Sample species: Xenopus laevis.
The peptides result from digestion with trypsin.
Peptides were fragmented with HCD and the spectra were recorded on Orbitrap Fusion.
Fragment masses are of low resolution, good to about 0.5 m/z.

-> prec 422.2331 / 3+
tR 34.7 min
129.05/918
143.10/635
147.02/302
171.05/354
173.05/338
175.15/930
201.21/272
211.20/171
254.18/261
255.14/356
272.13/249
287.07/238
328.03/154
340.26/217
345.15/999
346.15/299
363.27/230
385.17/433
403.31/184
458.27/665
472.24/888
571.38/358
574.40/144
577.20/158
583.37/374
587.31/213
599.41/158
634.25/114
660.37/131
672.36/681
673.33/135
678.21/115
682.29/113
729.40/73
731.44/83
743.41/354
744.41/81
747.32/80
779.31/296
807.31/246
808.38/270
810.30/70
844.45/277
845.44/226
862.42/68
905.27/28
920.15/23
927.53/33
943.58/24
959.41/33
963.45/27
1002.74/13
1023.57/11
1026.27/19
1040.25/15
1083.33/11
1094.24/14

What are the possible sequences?
VFRACTELGIR - 99%

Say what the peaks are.
173.05  y3++
175.15  y1+
345.15  y3+
385.17  b3-H2O+
403.31  b3+
458.27  y4+
574.40  y10-H2O++
577.20  b5+
583.37  y10++
587.31  y5+
660.37  b6-H2O+
678.21  b6+
807.31  b7+
862.42  y8+
959.41  b9-H2O+

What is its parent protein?
Pyruvate carboxylase (LOC108715122, A0A1L8GCZ4), residues 52 to 62; the same sequence is also encoded elsewhere (other genes: 1).